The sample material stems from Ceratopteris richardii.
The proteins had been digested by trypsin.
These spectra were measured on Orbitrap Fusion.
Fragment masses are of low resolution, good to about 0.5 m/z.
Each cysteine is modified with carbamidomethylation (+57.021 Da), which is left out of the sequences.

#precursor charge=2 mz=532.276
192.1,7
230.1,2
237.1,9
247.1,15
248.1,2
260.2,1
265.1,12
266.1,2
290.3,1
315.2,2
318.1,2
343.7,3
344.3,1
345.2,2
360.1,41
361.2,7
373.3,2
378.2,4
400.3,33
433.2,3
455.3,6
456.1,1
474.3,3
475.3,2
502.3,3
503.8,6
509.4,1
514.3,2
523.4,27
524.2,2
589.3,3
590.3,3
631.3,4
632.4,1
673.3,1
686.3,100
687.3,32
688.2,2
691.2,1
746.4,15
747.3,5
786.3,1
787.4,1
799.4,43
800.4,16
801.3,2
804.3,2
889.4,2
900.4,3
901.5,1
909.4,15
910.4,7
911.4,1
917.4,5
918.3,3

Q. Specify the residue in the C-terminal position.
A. Arginine (R).

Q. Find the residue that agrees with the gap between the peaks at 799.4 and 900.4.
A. The spacing of 101.0 matches threonine (T), whose residue mass is 101.0.

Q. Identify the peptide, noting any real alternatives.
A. {"YTLPDEGIR": 0.99}

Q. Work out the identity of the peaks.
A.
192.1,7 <n/a>
230.1,2 <n/a>
237.1,9 <a2>
247.1,15 <b2-H2O>
248.1,2 <n/a>
260.2,1 <n/a>
265.1,12 <b2>
266.1,2 <n/a>
290.3,1 <n/a>
315.2,2 <n/a>
318.1,2 <n/a>
343.7,3 <y6²⁺>
344.3,1 <n/a>
345.2,2 <y3>
360.1,41 <b3-H2O>
361.2,7 <n/a>
373.3,2 <n/a>
378.2,4 <b3>
400.3,33 <y7²⁺>
433.2,3 <n/a>
455.3,6 <n/a>
456.1,1 <n/a>
474.3,3 <y4>
475.3,2 <n/a>
502.3,3 <n/a>
503.8,6 <n/a>
509.4,1 <n/a>
514.3,2 <n/a>
523.4,27 <parent-H2O²⁺>
524.2,2 <n/a>
589.3,3 <y5>
590.3,3 <n/a>
631.3,4 <n/a>
632.4,1 <n/a>
673.3,1 <n/a>
686.3,100 <y6>
687.3,32 <y6 M+1>
688.2,2 <n/a>
691.2,1 <n/a>
746.4,15 <n/a>
747.3,5 <n/a>
786.3,1 <n/a>
787.4,1 <n/a>
799.4,43 <y7>
800.4,16 <y7 M+1>
801.3,2 <n/a>
804.3,2 <n/a>
889.4,2 <b8>
900.4,3 <y8>
901.5,1 <y8 M+1>
909.4,15 <n/a>
910.4,7 <n/a>
911.4,1 <n/a>
917.4,5 <n/a>
918.3,3 <n/a>

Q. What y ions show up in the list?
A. y3, y4, y5, y6, y7 and y8.

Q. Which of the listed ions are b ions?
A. b2, b3 and b8.

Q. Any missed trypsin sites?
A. Zero missed sites.

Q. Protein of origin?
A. Peptidase M20 dimerisation domain-containing protein (KP509_16G002200, A0A8T2SZU3), residues 123 to 131.